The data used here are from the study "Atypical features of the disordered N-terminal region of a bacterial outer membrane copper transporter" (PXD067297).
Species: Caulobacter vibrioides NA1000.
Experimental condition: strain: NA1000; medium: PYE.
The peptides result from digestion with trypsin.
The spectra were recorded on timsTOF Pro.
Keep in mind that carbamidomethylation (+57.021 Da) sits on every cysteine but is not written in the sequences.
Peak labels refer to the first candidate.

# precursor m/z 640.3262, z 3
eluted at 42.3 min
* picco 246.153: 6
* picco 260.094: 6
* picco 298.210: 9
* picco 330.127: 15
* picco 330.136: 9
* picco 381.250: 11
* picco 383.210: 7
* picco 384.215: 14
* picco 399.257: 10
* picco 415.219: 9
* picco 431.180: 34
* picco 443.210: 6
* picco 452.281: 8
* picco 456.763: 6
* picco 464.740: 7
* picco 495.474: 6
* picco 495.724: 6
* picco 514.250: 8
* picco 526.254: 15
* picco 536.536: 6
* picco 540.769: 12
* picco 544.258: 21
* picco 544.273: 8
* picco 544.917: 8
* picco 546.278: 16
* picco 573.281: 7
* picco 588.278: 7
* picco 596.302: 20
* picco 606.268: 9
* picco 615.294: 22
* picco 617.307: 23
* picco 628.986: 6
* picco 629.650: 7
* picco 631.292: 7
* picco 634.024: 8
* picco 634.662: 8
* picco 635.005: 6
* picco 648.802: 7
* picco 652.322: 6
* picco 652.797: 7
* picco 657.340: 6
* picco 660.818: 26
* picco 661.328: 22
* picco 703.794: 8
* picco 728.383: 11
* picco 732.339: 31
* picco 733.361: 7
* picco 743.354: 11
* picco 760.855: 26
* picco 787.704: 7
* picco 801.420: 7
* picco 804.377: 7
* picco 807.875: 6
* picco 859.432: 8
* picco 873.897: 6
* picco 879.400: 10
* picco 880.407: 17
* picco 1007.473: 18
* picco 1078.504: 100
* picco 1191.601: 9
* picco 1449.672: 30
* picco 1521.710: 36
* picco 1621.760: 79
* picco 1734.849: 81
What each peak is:
246.153 → y2 +AR
383.210 → y3 +H
546.278 → y4 +Y
617.307 → y5 +A
732.339 → y6 +D
879.400 → y7 +F
1007.473 → y8 +Q
1078.504 → y9 +A
1191.601 → y10 +I
596.302 → y10^2
660.818 → y11^2 +E
1449.672 → y12 +E
760.855 → y13^2 +A
1621.760 → y14 +T
1734.849 → y15 +L
298.210 → b3 +ALL
399.257 → b4 +T
728.383 → b7 +AEE
495.724 → y8-NH3^2
381.250 → b4-H2O
452.281 → b5-H2O
634.662 → p-NH3^3
330.127 → internal AEE
415.219 → internal LTAE
443.210 → internal AEEI
Top candidate: ALLTAEEIAQFDAYHAR
Match confidence: secure, 99%
Theoretical neutral mass: 1917.9585 Da
Precursor error: -0.9 ppm
Share of listed intensity explained: 59%
Backbone bonds with an ion: 14 of 16
Neutral mass: 1917.957 Da
Residues the ladder does not order: A1-L2, A16-R17